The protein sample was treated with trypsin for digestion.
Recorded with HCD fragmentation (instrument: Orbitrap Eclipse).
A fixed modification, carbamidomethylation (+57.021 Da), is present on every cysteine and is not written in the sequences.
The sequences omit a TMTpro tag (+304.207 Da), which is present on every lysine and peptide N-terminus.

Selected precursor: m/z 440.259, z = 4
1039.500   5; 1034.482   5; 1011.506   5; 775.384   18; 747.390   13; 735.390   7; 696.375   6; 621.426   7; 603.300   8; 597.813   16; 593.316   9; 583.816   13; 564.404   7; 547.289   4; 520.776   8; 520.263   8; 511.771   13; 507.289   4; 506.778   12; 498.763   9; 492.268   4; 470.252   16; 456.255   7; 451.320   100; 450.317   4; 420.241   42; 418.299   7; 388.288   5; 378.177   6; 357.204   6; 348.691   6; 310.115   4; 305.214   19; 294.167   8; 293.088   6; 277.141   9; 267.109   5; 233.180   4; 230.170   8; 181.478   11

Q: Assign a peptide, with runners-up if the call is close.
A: {"DHRPETPGIK": 0.99}

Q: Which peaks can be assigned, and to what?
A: 294.167 = int HR, 305.214 = tag ion, 348.691 = b3-17(2+), 357.204 = b3(2+), 420.241 = b1, 451.320 = y1, 470.252 = b5(2+), 511.771 = b6-18(2+), 520.263 = int HRPE, 520.776 = b6(2+), 564.404 = y2, 597.813 = b8(2+), 621.426 = y3, 696.375 = b3-17

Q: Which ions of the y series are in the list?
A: y1, y2 and y3.